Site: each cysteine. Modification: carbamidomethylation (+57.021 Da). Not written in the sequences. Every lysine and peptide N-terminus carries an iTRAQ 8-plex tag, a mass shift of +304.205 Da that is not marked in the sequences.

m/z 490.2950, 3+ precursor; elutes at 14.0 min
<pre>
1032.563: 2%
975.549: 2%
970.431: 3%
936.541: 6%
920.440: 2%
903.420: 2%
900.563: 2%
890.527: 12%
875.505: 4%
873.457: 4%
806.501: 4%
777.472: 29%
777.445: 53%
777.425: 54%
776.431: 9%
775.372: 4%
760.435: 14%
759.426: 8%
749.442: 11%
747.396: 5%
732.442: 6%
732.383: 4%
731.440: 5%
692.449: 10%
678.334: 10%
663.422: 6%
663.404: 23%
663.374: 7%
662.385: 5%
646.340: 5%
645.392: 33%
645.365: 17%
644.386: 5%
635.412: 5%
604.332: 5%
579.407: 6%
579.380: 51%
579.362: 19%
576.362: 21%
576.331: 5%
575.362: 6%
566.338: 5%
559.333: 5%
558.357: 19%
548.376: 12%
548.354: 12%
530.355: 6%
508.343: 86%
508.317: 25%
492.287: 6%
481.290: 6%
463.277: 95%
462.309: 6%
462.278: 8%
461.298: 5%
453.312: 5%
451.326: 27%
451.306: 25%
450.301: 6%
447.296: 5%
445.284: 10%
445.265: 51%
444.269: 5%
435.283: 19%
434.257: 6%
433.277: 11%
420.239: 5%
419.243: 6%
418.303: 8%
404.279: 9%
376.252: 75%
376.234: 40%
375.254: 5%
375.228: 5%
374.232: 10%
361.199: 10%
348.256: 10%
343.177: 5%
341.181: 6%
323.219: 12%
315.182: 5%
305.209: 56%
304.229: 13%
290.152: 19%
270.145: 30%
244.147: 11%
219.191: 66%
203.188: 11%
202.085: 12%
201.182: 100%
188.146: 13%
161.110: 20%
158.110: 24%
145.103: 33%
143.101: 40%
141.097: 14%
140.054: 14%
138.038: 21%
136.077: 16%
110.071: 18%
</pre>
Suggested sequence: ASISNLAGK
Probability: 0.99
Matched intensity: 35%
Cleavages seen: 8 of 8
Order not shown by the fragments: none
Peak labels:
mz,ion
451.326,y1
508.343,y2
579.380,y3
806.501,y5
376.252,b1
463.277,b2
576.362,b3
663.404,b4
777.445,b5
890.527,b6
445.265,b2-H2O
558.357,b3-H2O
645.392,b4-H2O
759.426,b5-H2O
348.256,a1
435.283,a2
548.376,a3

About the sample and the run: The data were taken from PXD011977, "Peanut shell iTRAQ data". The sample is from Arachis hypogaea. Proteins were cut into peptides with trypsin. Acquisition instrument: TripleTOF 5600.